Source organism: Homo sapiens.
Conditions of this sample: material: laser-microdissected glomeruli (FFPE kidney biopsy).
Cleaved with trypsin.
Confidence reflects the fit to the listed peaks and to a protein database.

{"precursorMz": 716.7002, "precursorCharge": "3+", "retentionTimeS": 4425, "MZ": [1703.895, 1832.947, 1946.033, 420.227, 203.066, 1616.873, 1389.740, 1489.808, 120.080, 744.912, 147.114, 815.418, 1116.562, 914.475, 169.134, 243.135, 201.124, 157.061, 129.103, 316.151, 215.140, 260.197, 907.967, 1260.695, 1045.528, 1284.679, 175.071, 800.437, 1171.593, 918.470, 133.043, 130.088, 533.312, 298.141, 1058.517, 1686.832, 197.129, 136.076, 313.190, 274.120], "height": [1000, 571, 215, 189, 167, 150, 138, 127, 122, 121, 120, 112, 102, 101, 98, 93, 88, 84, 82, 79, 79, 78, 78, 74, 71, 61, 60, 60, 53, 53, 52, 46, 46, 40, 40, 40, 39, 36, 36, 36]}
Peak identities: y1 at 147.114, y2 at 260.197, y3 at 420.227, y4 at 533.312, y10 at 1260.695, y11 at 1389.740, y12^2 at 744.912, y13 at 1616.873, y14 at 1703.895, y15 at 1832.947, y16 at 1946.033, b2 at 203.066, b3 at 316.151, y1-18 at 129.103, y1-17 at 130.088, y15-18^2 at 907.967, b3-18 at 298.141, a2 at 175.071, internal SL at 201.124, internal LE-28 at 215.140, internal LE at 243.135, internal IC(+57.02) at 274.120, C(cam) immonium at 133.043
Shortlist:
* SDLESQVESLREELIC(+57.02)LK: confident
Modifications: carbamidomethylation on C16; Precursor mass error: +0.4 ppm; Share of listed intensity explained: 75%; Cleavages seen: 11 of 17; From protein: Keratin, type I cuticular Ha4 (KRT34, O76011)